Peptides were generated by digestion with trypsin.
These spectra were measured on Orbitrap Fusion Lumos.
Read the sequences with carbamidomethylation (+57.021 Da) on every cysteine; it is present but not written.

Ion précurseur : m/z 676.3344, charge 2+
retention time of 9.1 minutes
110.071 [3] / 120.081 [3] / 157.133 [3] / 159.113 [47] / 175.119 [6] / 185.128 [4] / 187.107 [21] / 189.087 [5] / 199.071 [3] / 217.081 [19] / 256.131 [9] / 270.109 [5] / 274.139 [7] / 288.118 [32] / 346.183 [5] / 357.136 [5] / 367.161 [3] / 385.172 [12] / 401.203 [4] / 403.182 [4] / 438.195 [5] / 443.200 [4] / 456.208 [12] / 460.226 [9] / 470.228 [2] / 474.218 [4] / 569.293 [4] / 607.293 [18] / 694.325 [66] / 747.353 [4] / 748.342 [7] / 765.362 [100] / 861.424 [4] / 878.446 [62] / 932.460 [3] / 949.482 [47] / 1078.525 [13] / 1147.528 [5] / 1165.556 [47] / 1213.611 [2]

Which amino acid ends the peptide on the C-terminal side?
Arginine (R)

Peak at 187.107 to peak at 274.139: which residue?
Peak-to-peak difference 87.032; matches serine (S), residue mass 87.032.

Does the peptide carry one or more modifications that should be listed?
No, there is none to report.

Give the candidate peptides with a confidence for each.
SVSEALASFNGNR
Reliability: 99%

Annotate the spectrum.
175.119 y1, 346.183 y3, 460.226 y4, 607.293 y5, 694.325 y6, 765.362 y7, 878.446 y8, 949.482 y9, 1078.525 y10, 1165.556 y11, 187.107 b2, 274.139 b3, 403.182 b4, 474.218 b5, 443.200 y4-NH3, 747.353 y7-H2O, 748.342 y7-NH3, 861.424 y8-NH3, 932.460 y9-NH3, 256.131 b3-H2O, 385.172 b4-H2O, 456.208 b5-H2O, 569.293 b6-H2O, 159.113 a2, 157.133 int(AL-CO), 185.128 int(AL), 189.087 int(SE-CO), 199.071 int(SE-H2O), 217.081 int(SE), 270.109 int(SEA-H2O), 288.118 int(SEA), 401.203 int(SEAL), 120.081 immonium F

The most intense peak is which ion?
The signal at m/z 765.362 corresponds to y7, namely the last 7 residues (ASFNGNR), charge 1+.

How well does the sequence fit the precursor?
m/z (calc) = 676.3337; error = +1.1 ppm.

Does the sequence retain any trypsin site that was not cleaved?
Zero.

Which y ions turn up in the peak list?
y1, y3, y4, y5, y6, y7, y8, y9, y10 and y11.